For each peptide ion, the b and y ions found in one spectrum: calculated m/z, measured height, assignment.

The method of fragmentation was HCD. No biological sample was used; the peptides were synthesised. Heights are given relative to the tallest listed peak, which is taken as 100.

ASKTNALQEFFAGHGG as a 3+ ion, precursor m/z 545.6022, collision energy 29
133.0608 → 2 y2
159.0764 → 6 b2
270.1197 → 37 y3
273.1270 → 10 y6^2
287.1714 → 7 b3
327.1411 → 35 y4
343.6952 → 10 b7^2
346.6612 → 8 y7^2
388.2191 → 4 b4
398.1783 → 63 y5
407.7245 → 12 b8^2
472.2458 → 14 b9^2
475.2118 → 3 y9^2
502.2620 → 11 b5
545.2466 → 85 y6
573.2991 → 100 b6
686.3832 → 42 b7
692.3151 → 61 y7
738.8651 → 3 y14^2
782.3812 → 3 y15^2
814.4418 → 11 b8
821.3577 → 52 y8
943.4843 → 16 b9
949.4163 → 20 y9
1090.5527 → 3 b10

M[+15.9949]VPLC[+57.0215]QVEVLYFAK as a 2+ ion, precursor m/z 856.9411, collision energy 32
147.1128 → 21 y1
218.1499 → 35 y2
247.1111 → 54 b2
344.1638 → 13 b3
365.2183 → 46 y3
457.2479 → 6 b4
528.2817 → 48 y4
617.2786 → 6 b5
628.8208 → 15 y10^2
641.3657 → 34 y5
685.3629 → 3 y11^2
733.8892 → 100 y12^2
740.4341 → 25 y6
745.3372 → 2 b6
783.4235 → 3 y13^2
844.4056 → 2 b7
869.4767 → 48 y7
968.5452 → 40 y8
973.4482 → 4 b8
1072.5166 → 2 b9
1096.6038 → 30 y9
1256.6344 → 67 y10
1369.7184 → 16 y11
1466.7712 → 74 y12

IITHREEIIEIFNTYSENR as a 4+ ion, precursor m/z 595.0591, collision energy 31
175.1190 → 24 y1
227.1754 → 27 b2
289.1619 → 13 y2
418.2045 → 14 y3
440.2378 → 16 b7^2
496.7798 → 19 b8^2
505.2365 → 76 y4
553.3218 → 17 b9^2
617.8431 → 100 b10^2
668.2998 → 24 y5
674.3852 → 24 b11^2
769.3475 → 15 y6
879.4683 → 17 b7
883.3904 → 6 y7
992.5524 → 16 b8
1234.6790 → 15 b10

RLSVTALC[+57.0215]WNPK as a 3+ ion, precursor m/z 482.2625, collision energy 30
147.1128 → 13 y1
244.1656 → 34 y2
279.1739 → 3 b5^2
352.6629 → 12 y5^2
357.2245 → 10 b3
358.2085 → 16 y3
409.2049 → 10 y6^2
456.2929 → 25 b4
544.2878 → 44 y4
544.2895 → 44 b9^2
557.3406 → 29 b5
628.3777 → 100 b6
644.8395 → 5 y11^2
704.3185 → 93 y5
741.4617 → 26 b7
817.4025 → 27 y6
888.4396 → 12 y7
901.4924 → 4 b8

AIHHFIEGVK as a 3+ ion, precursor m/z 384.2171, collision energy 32
147.1128 → 100 y1
185.1284 → 13 b2
216.6263 → 1 y4^2
230.1268 → 4 b4^2
246.1812 → 17 y2
303.2027 → 56 y3
303.6610 → 7 b5^2
322.1874 → 47 b3
346.7025 → 12 y6^2
360.2030 → 3 b6^2
415.2320 → 58 y7^2
424.7243 → 2 b7^2
432.2453 → 61 y4
453.2350 → 4 b8^2
459.2463 → 42 b4
483.7614 → 44 y8^2
540.3035 → 2 y9^2
545.3293 → 29 y5
606.3147 → 29 b5
692.3978 → 42 y6
719.3987 → 4 b6
829.4567 → 30 y7
848.4413 → 1 b7
905.4628 → 4 b8
966.5156 → 1 y8

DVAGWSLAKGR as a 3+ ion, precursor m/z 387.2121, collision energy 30
175.1190 → 11 y1
215.1026 → 24 b2
216.1399 → 2 y4^2
232.1404 → 10 y2
272.6819 → 3 y5^2
286.1397 → 1 b3
316.1979 → 21 y6^2
360.2354 → 15 y3
409.2376 → 17 y7^2
431.2725 → 53 y4
437.7483 → 28 y8^2
473.2669 → 37 y9^2
544.3566 → 39 y5
631.3886 → 100 y6
817.4679 → 6 y7
874.4894 → 6 y8

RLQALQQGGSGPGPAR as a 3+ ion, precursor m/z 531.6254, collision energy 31
172.1080 → 1 y3^2
175.1190 → 7 y1
235.1477 → 4 b4^2
249.1452 → 33 y5^2
270.1924 → 5 b2
277.6559 → 12 y6^2
291.6897 → 10 b5^2
321.1719 → 2 y7^2
343.2088 → 9 y3
355.7190 → 8 b6^2
398.2510 → 18 b3
400.2303 → 18 y4
419.7483 → 12 b7^2
442.2227 → 4 y10^2
448.2591 → 11 b8^2
469.2881 → 77 b4
476.7698 → 3 b9^2
497.2831 → 55 y5
554.3045 → 41 y6
582.3722 → 100 b5
641.3365 → 25 y7
698.3580 → 35 y8
710.4308 → 64 b6
755.3795 → 87 y9
838.4894 → 13 b7
883.4380 → 38 y10
895.5108 → 7 b8
952.5323 → 7 b9
1011.4966 → 5 y11
1039.5643 → 4 b10
1096.5858 → 7 b11

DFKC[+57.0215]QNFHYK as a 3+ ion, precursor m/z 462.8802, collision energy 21
147.1128 → 6 y1
224.1212 → 1 y3^2
263.1026 → 10 b2
297.6554 → 5 y4^2
310.1761 → 14 y2
340.1471 → 1 b5^2
354.6768 → 2 y5^2
391.1976 → 1 b3
397.1685 → 5 b6^2
418.7061 → 2 y6^2
447.2350 → 14 y3
470.7027 → 2 b7^2
498.7214 → 25 y7^2
539.2322 → 11 b8^2
551.2283 → 2 b4
562.7689 → 100 y8^2
594.3035 → 14 y4
620.7639 → 5 b9^2
636.3032 → 15 y9^2
679.2868 → 2 b5
708.3464 → 7 y5
793.3298 → 3 b6
940.3982 → 1 b7
996.4356 → 2 y7

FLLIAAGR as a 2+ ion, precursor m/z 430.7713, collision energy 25
175.1190 → 1 y1
232.1404 → 2 y2
244.1530 → 1 y5^2
261.1598 → 48 b2
300.6950 → 3 y6^2
303.1775 → 7 y3
357.2371 → 1 y7^2
374.2146 → 36 y4
487.2987 → 52 y5
558.3650 → 1 b5
600.3828 → 100 y6
713.4669 → 7 y7

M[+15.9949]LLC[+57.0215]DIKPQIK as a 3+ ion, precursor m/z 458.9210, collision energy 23
147.1128 → 9 y1
261.1267 → 12 b2
307.2052 → 4 y5^2
363.7473 → 74 y6^2
374.2108 → 12 b3
421.2607 → 6 y7^2
485.3082 → 41 y4
501.2761 → 49 y8^2
557.8181 → 100 y9^2
613.4032 → 6 y5
614.3601 → 28 y10^2
649.2684 → 13 b5
841.5142 → 3 y7

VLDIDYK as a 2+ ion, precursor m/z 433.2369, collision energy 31
147.1128 → 23 y1
213.1598 → 25 b2
310.1761 → 64 y2
328.1867 → 6 b3
425.2031 → 24 y3
538.2871 → 18 y4
653.3141 → 100 y5
766.3981 → 57 y6

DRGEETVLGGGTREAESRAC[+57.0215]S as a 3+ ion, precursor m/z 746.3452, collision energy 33
106.0499 → 12 y1
266.0805 → 32 y2
272.1353 → 26 b2
337.1176 → 5 y3
458.1994 → 17 b4
479.2354 → 5 b9^2
493.2188 → 8 y4
580.2508 → 80 y5
587.2420 → 20 b5
612.2753 → 4 y11^2
640.7860 → 10 y12^2
664.8313 → 16 b13^2
669.2968 → 35 y13^2
688.2897 → 32 b6
709.2933 → 19 y6
725.8388 → 44 y14^2
729.3526 → 22 b14^2
764.8712 → 12 b15^2
775.3730 → 23 y15^2
780.3305 → 31 y7
787.3581 → 49 b7
825.8969 → 58 y16^2
829.3925 → 86 b16^2
872.9084 → 8 b17^2
890.4182 → 48 y17^2
900.4421 → 19 b8
909.3730 → 23 y8
954.9395 → 12 y18^2
957.4636 → 9 b9
983.4502 → 100 y19^2